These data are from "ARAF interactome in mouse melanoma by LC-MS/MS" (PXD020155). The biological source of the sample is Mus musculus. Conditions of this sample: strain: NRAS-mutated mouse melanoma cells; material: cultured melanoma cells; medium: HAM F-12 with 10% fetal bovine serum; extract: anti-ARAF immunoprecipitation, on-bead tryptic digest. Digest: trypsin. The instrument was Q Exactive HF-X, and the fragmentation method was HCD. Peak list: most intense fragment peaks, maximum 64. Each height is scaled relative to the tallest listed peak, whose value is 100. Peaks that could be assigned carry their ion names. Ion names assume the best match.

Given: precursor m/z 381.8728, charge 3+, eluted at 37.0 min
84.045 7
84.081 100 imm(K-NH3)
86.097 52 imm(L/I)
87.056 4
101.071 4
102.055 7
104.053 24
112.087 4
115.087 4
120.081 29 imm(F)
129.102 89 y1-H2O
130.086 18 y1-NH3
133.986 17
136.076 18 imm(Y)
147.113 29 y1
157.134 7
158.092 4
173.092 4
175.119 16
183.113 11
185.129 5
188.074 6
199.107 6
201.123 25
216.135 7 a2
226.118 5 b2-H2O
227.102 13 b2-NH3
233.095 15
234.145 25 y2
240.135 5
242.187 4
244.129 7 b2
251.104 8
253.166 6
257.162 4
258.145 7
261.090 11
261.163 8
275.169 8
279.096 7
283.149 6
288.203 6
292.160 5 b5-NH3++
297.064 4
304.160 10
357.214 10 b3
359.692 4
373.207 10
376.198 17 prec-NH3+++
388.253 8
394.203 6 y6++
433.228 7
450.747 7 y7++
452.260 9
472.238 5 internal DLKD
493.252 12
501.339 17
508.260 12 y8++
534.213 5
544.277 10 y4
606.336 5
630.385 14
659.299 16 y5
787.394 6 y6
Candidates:
* KDLKDYFSK, 99%
Modified residues: none | Calculated monoisotopic mass: 1142.5972 Da | Precursor error: -0.5 ppm | Share of listed intensity explained: 58% | Source protein: Heterogeneous nuclear ribonucleoprotein D0 (Hnrnpd, Q60668) | Taxon: Mus musculus | Measured neutral mass: 1142.597 Da